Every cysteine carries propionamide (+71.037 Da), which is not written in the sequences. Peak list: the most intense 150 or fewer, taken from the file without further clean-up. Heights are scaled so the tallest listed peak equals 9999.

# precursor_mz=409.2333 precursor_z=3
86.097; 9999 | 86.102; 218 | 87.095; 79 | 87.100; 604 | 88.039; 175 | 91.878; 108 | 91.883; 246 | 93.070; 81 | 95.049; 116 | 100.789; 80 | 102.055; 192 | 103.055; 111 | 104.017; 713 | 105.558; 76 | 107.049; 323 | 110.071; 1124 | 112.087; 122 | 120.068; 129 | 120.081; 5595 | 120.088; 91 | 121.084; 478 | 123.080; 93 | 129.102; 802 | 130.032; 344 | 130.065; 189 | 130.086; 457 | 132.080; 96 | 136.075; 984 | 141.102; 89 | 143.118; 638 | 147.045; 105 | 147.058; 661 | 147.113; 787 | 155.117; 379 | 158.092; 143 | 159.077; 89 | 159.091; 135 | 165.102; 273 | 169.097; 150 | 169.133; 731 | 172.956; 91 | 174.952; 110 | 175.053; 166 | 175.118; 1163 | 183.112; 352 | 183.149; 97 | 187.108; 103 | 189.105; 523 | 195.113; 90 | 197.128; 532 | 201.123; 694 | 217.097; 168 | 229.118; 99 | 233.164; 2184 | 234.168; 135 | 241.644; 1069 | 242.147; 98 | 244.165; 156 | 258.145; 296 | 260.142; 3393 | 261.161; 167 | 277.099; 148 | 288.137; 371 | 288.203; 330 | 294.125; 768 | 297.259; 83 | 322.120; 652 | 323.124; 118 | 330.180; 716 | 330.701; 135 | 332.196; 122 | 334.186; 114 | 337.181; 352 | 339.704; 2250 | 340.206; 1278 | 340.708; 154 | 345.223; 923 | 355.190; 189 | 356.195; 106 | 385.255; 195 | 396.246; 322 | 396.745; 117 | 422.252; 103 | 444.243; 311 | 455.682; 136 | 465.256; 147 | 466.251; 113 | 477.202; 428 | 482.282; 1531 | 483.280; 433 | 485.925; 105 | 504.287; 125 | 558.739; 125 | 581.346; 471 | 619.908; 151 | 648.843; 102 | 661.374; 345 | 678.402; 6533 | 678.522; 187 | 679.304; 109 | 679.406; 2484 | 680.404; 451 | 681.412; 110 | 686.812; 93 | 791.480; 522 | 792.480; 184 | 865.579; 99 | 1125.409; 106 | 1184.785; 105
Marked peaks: y1 = 175.118 | y2 = 288.203 | y3 = 345.223 | y4 = 482.282 | y4(2+) = 241.644 | y5 = 581.346 | y6 = 678.402 | y6(2+) = 339.704 | y7 = 791.480 | y7(2+) = 396.246 | b2 = 261.161 | y1-NH3 = 158.092 | y4-NH3 = 465.256 | y6-NH3 = 661.374 | a2 = 233.164 | PV-CO internal = 169.133 | PV internal = 197.128 | CI-CO internal = 260.142 | CI internal = 288.137 | FC-CO internal = 294.125 | FC internal = 322.120 | PVH internal = 334.186 | PVHGI internal = 504.287 | immonium L/I = 86.097 | immonium H = 110.071 | immonium R-NH3 = 112.087 | immonium F = 120.081 | immonium L/I+i = 87.100 | immonium F+i = 121.084 | a2+i = 234.168 | y4(2+)+i = 242.147 | FC internal+i = 323.124 | y6(2+)+i = 340.206 | y6(2+)+2i = 340.708 | y7(2+)+i = 396.745 | y6+i = 679.406 | y6+2i = 680.404 | y6+3i = 681.412 | y7+i = 792.480
Leading candidate: LFCIPVHGIR - very strong, 99%
Mods: only the fixed ones
Elemental formula: C57H92N16O12S
Bond coverage: 8 of 9
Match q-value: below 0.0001
Species: Homo sapiens
Order not fixed by the main ion series: L1-F2

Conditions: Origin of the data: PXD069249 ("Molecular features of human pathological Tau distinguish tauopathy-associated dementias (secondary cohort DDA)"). Organism of origin: Homo sapiens. Sample conditions: material: brain tissue, Brodmann area 39; extract: sarkosyl-insoluble fraction; clinical group: corticobasal degeneration. Cleavage enzyme: trypsin. Data were collected with HCD fragmentation on Q Exactive HF.